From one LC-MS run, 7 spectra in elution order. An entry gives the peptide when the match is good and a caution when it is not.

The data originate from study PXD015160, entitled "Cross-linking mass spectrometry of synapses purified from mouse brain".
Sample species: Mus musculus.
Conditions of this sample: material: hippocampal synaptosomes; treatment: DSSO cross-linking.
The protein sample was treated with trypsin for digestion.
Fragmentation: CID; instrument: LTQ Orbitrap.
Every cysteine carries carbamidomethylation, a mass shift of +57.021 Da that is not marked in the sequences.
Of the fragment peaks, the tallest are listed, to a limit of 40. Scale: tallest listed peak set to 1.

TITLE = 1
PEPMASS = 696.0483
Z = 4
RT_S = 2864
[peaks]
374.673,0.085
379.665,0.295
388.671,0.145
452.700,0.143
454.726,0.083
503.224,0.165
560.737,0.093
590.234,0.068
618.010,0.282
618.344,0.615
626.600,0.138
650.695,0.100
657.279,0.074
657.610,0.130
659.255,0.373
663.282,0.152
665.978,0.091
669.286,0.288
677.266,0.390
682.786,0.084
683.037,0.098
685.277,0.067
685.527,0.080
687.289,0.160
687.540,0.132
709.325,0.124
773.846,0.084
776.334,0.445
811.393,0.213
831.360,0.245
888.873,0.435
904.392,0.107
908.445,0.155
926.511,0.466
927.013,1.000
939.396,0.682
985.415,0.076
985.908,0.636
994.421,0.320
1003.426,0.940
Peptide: RSADCSVQTDDEDNADW(+31.99)EQPVRR (confidence 35%)
Fragment annotation: {"379.665": "b(7)-18^2", "388.671": "b(7)^2", "452.700": "b(8)^2", "503.224": "b(9)^2", "560.737": "b(10)^2", "590.234": "b(5)", "626.600": "y(15)^3", "659.255": "b(6)-18", "669.286": "y(16)^3", "677.266": "b(6)", "709.325": "y(11)^2", "773.846": "y(12)^2", "776.334": "b(7)", "831.360": "y(13)^2", "888.873": "y(14)^2", "904.392": "b(8)", "939.396": "y(15)^2", "994.421": "y(16)-18^2", "1003.426": "y(16)^2"}

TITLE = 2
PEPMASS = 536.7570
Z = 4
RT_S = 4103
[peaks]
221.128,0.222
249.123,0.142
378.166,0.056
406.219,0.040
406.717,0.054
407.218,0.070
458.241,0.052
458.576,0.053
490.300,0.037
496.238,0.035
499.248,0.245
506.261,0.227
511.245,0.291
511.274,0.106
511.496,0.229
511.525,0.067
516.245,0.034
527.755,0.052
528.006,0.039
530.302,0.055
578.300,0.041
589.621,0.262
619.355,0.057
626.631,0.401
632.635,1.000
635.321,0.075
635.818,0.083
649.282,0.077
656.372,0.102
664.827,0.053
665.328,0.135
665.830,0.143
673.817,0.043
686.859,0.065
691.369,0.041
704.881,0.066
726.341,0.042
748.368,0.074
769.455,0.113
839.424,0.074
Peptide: TFEGVDPQ(+0.98)NTSMRDVYRK (confidence 45%); TFEGVDPQN(+0.98)TSMRDVYRK (confidence 35%)
These differ only in where the modification sits.
Fragment annotation, assuming the first: {"221.128": "a(2)", "249.123": "b(2)", "378.166": "b(3)", "499.248": "y(12)^3", "511.496": "y(17)^4", "516.245": "b(5)-18", "578.300": "y(9)^2", "589.621": "y(15)^3", "632.635": "y(16)^3", "635.321": "y(10)^2", "635.818": "y(10)^2 13C", "649.282": "b(6)", "748.368": "y(12)^2"}

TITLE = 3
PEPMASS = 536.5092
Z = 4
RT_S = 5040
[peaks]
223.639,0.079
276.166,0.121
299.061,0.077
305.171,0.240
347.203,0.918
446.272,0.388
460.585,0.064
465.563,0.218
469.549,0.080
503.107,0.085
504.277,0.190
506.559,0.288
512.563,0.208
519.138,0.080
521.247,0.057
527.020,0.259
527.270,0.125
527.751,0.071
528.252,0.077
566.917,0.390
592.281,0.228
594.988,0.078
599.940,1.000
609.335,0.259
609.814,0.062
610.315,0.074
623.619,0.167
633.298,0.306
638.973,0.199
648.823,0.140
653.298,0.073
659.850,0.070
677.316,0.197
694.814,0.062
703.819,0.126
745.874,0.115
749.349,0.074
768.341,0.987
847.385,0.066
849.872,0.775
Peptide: IDDLQM(+31.99)VLNQTEDHRQR (confidence 35%)
Fragment annotation: {"592.281": "y(9)^2", "638.973": "y(15)^3", "648.823": "y(10)^2", "677.316": "y(16)^3", "847.385": "b(7)"}

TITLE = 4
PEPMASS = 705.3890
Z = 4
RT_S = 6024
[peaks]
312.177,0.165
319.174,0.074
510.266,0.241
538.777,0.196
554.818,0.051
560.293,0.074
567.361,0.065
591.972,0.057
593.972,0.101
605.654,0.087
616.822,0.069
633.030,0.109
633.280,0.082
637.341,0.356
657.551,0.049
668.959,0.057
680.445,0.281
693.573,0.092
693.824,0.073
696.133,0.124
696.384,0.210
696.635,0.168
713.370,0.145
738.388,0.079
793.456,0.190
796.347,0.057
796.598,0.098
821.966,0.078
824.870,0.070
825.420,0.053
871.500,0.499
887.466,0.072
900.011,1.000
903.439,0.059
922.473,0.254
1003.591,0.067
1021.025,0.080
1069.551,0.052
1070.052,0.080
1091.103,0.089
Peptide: TRPIVLPPETRPLN(+0.98)GVGPPSTPLDHR as its M+1 isotope (confidence 90%)
Protein: Semaphorin-4B (Sema4b, Q62179)
Fragment annotation: {"312.177": "y(2)", "319.174": "y(5)^2", "510.266": "y(9)^2", "538.777": "y(10)^2", "567.361": "b(5)", "605.654": "y(17)^3", "616.822": "y(12)^2", "637.341": "y(5)", "680.445": "b(6)", "713.370": "y(20)^3", "738.388": "y(6)", "793.456": "b(14)^2", "821.966": "b(15)^2", "825.420": "y(7)", "871.500": "b(16)^2", "900.011": "b(17)^2", "922.473": "y(8)", "1003.591": "b(9)", "1021.025": "y(19)^2", "1069.551": "y(20)^2", "1070.052": "y(20)^2 13C", "1091.103": "b(21)^2"}

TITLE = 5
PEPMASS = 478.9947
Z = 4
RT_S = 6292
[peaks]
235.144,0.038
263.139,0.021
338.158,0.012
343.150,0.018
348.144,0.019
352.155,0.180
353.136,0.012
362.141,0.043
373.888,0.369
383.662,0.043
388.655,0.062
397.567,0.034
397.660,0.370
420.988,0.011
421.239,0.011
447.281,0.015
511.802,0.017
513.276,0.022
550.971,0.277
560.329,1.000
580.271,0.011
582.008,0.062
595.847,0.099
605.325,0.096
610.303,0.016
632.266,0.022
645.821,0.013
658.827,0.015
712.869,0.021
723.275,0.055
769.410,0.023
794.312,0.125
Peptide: KW(+31.99)DTCAPEVILHAVGGK (confidence 35%)
Fragment annotation: {"353.136": "b(5)-18^2", "362.141": "b(5)^2", "373.888": "y(11)^3", "388.655": "b(6)-18^2", "397.567": "y(12)^3", "397.660": "b(6)^2", "447.281": "y(9)^2", "511.802": "y(10)^2", "560.329": "y(11)^2", "595.847": "y(12)^2", "723.275": "b(5)", "794.312": "b(6)"}

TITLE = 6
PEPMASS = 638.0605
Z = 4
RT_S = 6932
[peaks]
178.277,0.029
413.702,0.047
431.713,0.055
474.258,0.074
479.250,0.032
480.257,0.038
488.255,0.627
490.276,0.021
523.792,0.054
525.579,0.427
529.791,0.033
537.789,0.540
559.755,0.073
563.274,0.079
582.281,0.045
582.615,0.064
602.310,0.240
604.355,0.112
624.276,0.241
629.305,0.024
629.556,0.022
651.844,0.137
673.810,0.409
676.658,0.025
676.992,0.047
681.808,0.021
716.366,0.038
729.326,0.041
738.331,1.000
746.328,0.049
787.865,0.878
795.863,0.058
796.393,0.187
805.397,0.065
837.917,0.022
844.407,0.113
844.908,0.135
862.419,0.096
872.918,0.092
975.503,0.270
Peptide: GRLYPW(+31.99)GIVEVENQAHCDFVK (confidence 40%)
Fragment annotation: {"431.713": "b(7)^2", "479.250": "b(8)-18^2", "488.255": "b(8)^2", "490.276": "b(4)", "525.579": "y(13)^3", "537.789": "b(9)^2", "559.755": "y(9)^2", "563.274": "y(14)^3", "582.281": "y(15)^3", "582.615": "y(15)^3 13C", "602.310": "b(10)^2", "624.276": "y(10)^2", "651.844": "b(11)^2", "673.810": "y(11)^2", "716.366": "b(12)^2", "729.326": "y(12)-18^2", "738.331": "y(12)^2", "787.865": "y(13)^2", "805.397": "b(6)", "844.407": "y(14)^2", "844.908": "y(14)^2 13C", "862.419": "b(7)", "872.918": "y(15)^2", "975.503": "b(8)"}

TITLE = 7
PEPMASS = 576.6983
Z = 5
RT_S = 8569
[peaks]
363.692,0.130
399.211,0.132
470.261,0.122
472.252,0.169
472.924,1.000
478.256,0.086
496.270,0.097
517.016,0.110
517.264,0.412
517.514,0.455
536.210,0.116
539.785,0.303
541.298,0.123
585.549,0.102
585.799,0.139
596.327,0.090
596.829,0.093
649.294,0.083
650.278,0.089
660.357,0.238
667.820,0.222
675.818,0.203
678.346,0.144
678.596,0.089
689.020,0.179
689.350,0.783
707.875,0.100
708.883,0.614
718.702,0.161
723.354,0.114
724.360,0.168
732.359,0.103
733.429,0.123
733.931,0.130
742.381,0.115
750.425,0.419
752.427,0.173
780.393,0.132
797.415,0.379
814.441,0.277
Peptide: VADALANAAGH(+15.99)LDDLPGALSALSDLHAHK (confidence 30%); VADALANAAGHLDDLP(+15.99)GALSALSDLHAHK (confidence 5%)
These differ only in where the modification sits.
Fragment annotation, assuming the first: {"470.261": "b(5)", "472.924": "y(14)^3", "496.270": "y(9)^2", "539.785": "y(10)^2", "541.298": "b(6)", "596.327": "y(11)^2", "596.829": "y(11)^2 13C", "660.357": "y(13)^2", "675.818": "b(14)^2", "708.883": "y(14)^2", "718.702": "y(21)^3", "723.354": "b(15)-18^2", "732.359": "b(15)^2", "742.381": "y(22)^3", "780.393": "y(23)^3", "797.415": "b(9)"}